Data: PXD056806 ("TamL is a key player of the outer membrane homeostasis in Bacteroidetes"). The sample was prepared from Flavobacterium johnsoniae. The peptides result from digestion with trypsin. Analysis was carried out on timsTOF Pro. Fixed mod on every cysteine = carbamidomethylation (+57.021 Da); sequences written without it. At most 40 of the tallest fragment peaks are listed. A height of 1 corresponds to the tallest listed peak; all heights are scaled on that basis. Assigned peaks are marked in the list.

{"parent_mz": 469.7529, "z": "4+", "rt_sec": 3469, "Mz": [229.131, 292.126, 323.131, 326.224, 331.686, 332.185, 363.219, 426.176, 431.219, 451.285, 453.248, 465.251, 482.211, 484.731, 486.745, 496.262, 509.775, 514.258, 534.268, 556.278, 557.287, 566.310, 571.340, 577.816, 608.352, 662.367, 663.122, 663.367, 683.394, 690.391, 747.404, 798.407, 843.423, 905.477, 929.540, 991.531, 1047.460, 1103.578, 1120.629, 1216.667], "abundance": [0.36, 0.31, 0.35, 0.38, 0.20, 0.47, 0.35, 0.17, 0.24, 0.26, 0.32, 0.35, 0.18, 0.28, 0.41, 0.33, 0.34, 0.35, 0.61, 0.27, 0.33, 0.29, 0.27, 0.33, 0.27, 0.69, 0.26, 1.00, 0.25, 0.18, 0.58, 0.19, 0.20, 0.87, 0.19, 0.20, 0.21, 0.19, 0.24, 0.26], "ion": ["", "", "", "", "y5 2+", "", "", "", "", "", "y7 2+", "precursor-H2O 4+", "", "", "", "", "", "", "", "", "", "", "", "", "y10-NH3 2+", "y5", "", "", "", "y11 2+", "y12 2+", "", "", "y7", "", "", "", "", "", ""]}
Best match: GVEPNFITIKDPDRFK (90%)
PTMs: none | Theoretical neutral mass: 1874.9890 Da | Mass error: -3.5 ppm | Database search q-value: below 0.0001 | From protein: Twin-arginine translocation pathway signal sequence domain protein (Fjoh_0518, A5FML7) | Taxon: Flavobacterium johnsoniae | Precursor neutral mass: 1874.982 Da | Order not shown by the fragments: G1-P4, F6-I9, K10-D11, P12-K16